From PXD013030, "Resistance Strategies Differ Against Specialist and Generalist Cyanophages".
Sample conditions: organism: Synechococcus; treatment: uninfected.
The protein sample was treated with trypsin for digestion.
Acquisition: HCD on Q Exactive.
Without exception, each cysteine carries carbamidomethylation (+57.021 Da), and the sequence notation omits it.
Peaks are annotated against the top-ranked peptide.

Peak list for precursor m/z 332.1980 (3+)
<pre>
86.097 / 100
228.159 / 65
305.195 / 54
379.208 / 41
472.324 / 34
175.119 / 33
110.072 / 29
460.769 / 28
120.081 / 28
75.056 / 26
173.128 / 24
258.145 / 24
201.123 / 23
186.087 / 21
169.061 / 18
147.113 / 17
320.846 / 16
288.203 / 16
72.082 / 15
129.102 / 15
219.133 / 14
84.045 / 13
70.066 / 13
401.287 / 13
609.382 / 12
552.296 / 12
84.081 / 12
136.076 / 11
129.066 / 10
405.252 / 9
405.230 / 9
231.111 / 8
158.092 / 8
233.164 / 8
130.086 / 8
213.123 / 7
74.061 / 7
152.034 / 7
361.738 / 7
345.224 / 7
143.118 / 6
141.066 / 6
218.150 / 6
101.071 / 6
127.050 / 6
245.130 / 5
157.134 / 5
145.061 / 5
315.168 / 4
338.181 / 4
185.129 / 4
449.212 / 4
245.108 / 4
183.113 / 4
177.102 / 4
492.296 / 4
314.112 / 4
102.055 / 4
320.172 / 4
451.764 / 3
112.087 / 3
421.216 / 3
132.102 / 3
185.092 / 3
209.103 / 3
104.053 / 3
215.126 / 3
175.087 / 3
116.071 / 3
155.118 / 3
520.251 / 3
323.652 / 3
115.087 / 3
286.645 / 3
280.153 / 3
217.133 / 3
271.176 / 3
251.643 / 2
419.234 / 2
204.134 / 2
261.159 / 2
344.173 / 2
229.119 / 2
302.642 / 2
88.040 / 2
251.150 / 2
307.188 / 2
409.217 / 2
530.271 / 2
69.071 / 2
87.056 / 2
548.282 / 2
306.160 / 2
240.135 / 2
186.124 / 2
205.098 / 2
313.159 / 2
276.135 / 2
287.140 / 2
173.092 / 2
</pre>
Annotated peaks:
84.045: Imm-Q-NH3
86.097: Imm-L/I
101.071: Imm-Q
110.072: Imm-H
112.087: Imm-R-NH3
158.092: a2+
169.061: b2-NH3+
175.119: y1+
186.087: b2+
271.176: y2-NH3+
288.203: y2+
305.195: y5++
320.172: internal SLH-H2O
338.181: internal SLH
361.738: y6++
401.287: y3+
405.252: y7++
409.217: internal SLHA
460.769: y8-NH3++
472.324: y4+
609.382: y5+
Possible peptides:
#1 GQSLHALLR - 0.99
Elemental formula: C43H75N15O12; Intensity explained: 41%; Stretches of unproven order: G1-Q2